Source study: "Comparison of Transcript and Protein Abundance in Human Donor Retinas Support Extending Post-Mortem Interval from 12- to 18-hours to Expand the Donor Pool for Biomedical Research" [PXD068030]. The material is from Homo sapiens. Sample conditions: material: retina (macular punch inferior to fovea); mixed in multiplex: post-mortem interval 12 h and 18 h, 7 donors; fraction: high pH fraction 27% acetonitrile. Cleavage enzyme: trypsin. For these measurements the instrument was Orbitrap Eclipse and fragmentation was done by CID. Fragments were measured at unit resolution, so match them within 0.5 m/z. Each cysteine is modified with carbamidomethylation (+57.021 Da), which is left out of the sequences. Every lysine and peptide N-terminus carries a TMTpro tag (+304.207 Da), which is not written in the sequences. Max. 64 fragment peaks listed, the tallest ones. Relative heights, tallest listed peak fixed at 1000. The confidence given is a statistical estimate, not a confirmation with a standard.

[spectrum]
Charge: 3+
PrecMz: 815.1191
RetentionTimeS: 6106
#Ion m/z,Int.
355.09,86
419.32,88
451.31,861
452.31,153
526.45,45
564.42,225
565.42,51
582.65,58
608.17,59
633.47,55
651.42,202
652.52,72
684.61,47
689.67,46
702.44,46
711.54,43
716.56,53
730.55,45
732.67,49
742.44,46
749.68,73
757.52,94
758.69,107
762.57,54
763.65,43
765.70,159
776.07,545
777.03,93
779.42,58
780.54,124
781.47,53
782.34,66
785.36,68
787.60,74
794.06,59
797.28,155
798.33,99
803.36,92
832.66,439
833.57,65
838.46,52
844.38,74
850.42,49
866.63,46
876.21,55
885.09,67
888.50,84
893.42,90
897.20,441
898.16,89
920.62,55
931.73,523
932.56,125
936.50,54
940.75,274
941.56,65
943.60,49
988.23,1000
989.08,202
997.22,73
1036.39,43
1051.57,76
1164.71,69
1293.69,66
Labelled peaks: 451.31 -> y(1)+ +K, 564.42 -> y(2)+ +L, 651.42 -> y(3)+ +S, 780.54 -> y(4)+ +E, 419.32 -> b(1)+ +N, 757.52 -> b(4)+ +PQI, 888.50 -> b(5)+ +M, 1051.57 -> b(6)+ +Y, 1164.71 -> b(7)+ +L, 1293.69 -> b(8)+ +E, 711.54 -> b(9)++ +Q, 776.07 -> b(10)++ +E, 832.66 -> b(11)++ +L, 897.20 -> b(12)++ +E, 940.75 -> b(13)++ +S, 997.22 -> b(14)++ +L, 633.47 -> y(3)-H2O+, 762.57 -> y(4)-H2O+, 702.44 -> b(9)-H2O++, 931.73 -> b(13)-H2O++, 988.23 -> b(14)-H2O++, 452.31 -> y(1)+ isotope, 565.42 -> y(2)+ isotope, 652.52 -> y(3)+ isotope, 781.47 -> y(4)+ isotope
Proposed peptide: NPQIMYLEQELESLK
Reliability: 99%
Mods: only the fixed ones
Elemental formula: C97[13C]14H181N21[15N]4O33S
Intensity explained: 67%
Cleavages seen: 12 of 14
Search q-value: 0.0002
Species: Homo sapiens
Observed mass: 2442.335 Da
Order taken from the database: P2-I4